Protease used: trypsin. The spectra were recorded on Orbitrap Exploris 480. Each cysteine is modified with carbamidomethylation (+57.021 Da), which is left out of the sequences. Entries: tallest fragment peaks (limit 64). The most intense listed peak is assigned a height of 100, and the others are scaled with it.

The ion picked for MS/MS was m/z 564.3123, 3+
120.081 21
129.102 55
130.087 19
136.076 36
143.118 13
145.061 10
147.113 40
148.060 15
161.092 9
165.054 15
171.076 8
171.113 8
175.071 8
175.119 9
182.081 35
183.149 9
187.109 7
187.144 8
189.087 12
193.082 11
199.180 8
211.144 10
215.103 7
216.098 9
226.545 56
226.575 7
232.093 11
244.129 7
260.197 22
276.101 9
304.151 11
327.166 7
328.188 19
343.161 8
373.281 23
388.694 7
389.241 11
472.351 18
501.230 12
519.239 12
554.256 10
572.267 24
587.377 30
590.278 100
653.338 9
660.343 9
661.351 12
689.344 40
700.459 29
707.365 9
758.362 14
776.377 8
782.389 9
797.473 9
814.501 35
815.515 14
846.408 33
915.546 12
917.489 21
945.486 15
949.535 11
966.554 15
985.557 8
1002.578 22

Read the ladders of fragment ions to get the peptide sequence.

At charge 3+, a precursor m/z of 564.3123 gives a neutral mass of 1689.915 Da.

The y ions, taken from the C-terminus, build up from water plus a proton (19.018):
y1 147.113: +128.095 = K
y2 260.197: +113.084 = L/I
y3 373.281: +113.084 = L/I
y4 472.351: +99.070 = V
y5 587.377: +115.026 = D
y6 700.459: +113.082 = L/I
y7 814.501: +114.042 = N
y8 915.546: +101.045 = T
y9 1002.578: +87.032 = S
Last y ion to MH+: 688.34 = a stretch that the mass alone does not identify

We read the b series from the N-terminus, starting from a proton (1.007):
b? 519.239: +518.232 = a stretch that the mass alone does not identify
b? 590.278: +71.039 = A
b? 689.344: +99.066 = V
b? 776.377: +87.033 = S

So far the sequence reads [518.232]AVSTNLDVLLK, with masses in place of the unread parts. Leu and Ile weigh the same, so both are written L.

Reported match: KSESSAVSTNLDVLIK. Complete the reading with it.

518.232: KSESS, 518.234 by calculation
The peptide's calculated mass is 1689.915 Da.

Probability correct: 0.99
Peak assignments:
m/z 129.102: y1-H2O
m/z 130.087: y1-NH3
m/z 143.118: int. AV-CO
m/z 147.113: y1
m/z 161.092: int. ST-CO
m/z 171.076: int. ST-H2O
m/z 171.113: int. AV
m/z 175.071: int. SS
m/z 187.109: int. VS
m/z 187.144: y3++
m/z 189.087: int. ST
m/z 215.103: int. DV
m/z 216.098: int. TN
m/z 260.197: y2
m/z 327.166: b3-H2O
m/z 328.188: int. LDV
m/z 343.161: int. NLD
m/z 373.281: y3
m/z 388.694: b8++
m/z 472.351: y4
m/z 501.230: b5-H2O
m/z 519.239: b5
m/z 572.267: b6-H2O
m/z 587.377: y5
m/z 590.278: b6
m/z 661.351: a7
m/z 689.344: b7
m/z 700.459: y6
m/z 707.365: b14-H2O++
m/z 758.362: b8-H2O
m/z 776.377: b8
m/z 797.473: y7-NH3
m/z 814.501: y7
m/z 915.546: y8
m/z 985.557: y9-NH3
m/z 1002.578: y9